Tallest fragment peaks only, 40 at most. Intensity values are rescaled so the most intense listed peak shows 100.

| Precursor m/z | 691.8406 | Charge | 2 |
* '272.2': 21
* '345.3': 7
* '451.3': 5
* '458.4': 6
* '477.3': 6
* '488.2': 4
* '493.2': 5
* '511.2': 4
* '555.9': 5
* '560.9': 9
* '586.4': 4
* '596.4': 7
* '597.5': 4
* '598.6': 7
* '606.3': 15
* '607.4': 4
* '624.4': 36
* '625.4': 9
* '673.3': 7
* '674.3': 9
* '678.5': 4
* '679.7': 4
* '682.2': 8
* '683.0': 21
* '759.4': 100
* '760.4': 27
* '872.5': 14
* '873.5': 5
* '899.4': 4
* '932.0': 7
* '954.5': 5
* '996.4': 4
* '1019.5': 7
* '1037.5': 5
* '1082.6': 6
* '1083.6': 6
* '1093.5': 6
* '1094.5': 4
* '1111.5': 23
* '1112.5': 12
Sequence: FDTFLPQFDPR (firm, 99%)
Calculated mass: 1381.6667 Da; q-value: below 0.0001; Order not fixed by the main ion series: F1-D2, P6-F8, P10-R11
Fragment matches:
* '272.2': 21 "y_2"
* '345.3': 7 "?"
* '451.3': 5 "?"
* '458.4': 6 "?"
* '477.3': 6 "?"
* '488.2': 4 "?"
* '493.2': 5 "b_4-H2O"
* '511.2': 4 "b_4"
* '555.9': 5 "?"
* '560.9': 9 "y_9 2+"
* '586.4': 4 "?"
* '596.4': 7 "a_5"
* '597.5': 4 "?"
* '598.6': 7 "?"
* '606.3': 15 "b_5-H2O"
* '607.4': 4 "b_5-H2O isotope"
* '624.4': 36 "b_5"
* '625.4': 9 "b_5 isotope"
* '673.3': 7 "?"
* '674.3': 9 "?"
* '678.5': 4 "?"
* '679.7': 4 "?"
* '682.2': 8 "?"
* '683.0': 21 "precursor-H2O 2+"
* '759.4': 100 "y_6"
* '760.4': 27 "y_6 isotope"
* '872.5': 14 "y_7"
* '873.5': 5 "y_7 isotope"
* '899.4': 4 "?"
* '932.0': 7 "?"
* '954.5': 5 "?"
* '996.4': 4 "b_8"
* '1019.5': 7 "y_8"
* '1037.5': 5 "?"
* '1082.6': 6 "?"
* '1083.6': 6 "?"
* '1093.5': 6 "b_9-H2O"
* '1094.5': 4 "?"
* '1111.5': 23 "b_9"
* '1112.5': 12 "b_9 isotope"

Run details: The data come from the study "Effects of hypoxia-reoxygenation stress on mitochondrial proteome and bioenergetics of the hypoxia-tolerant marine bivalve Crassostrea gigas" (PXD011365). Biological source: Magallana gigas. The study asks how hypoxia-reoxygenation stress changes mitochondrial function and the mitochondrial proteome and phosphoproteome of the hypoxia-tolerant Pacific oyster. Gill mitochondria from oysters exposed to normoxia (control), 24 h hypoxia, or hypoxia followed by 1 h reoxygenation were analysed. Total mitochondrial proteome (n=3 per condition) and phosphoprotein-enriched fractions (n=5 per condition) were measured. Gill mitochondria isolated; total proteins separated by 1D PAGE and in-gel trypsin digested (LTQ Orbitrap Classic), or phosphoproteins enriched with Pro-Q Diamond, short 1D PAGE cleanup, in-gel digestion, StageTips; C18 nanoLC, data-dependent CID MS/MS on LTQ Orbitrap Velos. Sample conditions: material: gill mitochondria; extract: phosphoprotein-enriched mitochondrial proteins. Protease for the digest: trypsin. Fragment masses are of low resolution, good to about 0.5 m/z.